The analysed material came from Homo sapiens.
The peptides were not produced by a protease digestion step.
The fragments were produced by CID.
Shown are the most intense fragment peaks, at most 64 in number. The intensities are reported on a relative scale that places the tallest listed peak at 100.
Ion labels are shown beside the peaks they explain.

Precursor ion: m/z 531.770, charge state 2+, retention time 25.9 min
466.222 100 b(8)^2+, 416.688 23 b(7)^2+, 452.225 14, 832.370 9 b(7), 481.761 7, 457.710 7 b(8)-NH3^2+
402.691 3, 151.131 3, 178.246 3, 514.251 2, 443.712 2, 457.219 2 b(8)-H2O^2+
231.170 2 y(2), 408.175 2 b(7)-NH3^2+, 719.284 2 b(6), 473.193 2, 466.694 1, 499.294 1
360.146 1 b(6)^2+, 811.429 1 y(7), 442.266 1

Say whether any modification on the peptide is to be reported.
Modifications to report: none.

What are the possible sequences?
#1 NHSHDQLVL, 0.99